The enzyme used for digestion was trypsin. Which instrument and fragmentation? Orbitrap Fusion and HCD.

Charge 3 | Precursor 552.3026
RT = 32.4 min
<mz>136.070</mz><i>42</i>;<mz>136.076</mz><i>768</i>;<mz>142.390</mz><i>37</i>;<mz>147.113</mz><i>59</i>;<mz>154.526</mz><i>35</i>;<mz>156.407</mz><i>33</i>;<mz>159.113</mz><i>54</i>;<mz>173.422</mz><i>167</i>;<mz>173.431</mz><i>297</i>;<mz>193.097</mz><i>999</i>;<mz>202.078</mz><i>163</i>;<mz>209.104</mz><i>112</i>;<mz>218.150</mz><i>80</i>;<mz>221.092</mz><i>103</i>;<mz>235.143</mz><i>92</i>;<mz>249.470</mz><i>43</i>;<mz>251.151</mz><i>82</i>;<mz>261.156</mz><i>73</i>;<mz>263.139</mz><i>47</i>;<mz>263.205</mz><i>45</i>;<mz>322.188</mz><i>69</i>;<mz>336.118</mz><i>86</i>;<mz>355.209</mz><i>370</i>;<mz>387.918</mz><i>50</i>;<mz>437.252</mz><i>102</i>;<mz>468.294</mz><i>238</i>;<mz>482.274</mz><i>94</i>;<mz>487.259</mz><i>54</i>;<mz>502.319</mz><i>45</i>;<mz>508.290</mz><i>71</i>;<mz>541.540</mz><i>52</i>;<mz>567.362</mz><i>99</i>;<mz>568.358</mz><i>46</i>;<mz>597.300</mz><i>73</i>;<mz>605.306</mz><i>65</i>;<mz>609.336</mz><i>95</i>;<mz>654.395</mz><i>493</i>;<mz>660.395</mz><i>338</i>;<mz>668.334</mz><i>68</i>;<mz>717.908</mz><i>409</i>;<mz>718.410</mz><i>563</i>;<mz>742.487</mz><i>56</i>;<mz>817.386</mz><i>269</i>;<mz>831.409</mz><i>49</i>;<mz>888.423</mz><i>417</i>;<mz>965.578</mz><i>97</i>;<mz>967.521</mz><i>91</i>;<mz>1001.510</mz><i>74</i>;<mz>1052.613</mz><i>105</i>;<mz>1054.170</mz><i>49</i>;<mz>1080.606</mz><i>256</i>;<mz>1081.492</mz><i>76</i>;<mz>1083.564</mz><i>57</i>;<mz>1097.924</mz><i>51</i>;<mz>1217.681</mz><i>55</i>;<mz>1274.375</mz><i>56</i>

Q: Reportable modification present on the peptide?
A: The answer is no.

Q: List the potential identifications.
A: GYDIRPDAISVIHAK
P(correct): 99%

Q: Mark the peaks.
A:
136.076,Y immonium
147.113,y1
193.097,a2
209.104,int(HA)
218.150,y2
221.092,b2
251.151,int(IH)
322.188,int(IHA)
336.118,b3
355.209,y3
437.252,int(SVIH)
468.294,y4
482.274,int(DIRP)
567.362,y5
605.306,b5
654.395,y6
660.395,y12(2+)
717.908,y13(2+)
718.410,y13(2+) 13C
817.386,b7
888.423,b8
1001.510,b9

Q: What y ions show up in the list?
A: y1, y2, y3, y4, y5, y6, y12 and y13.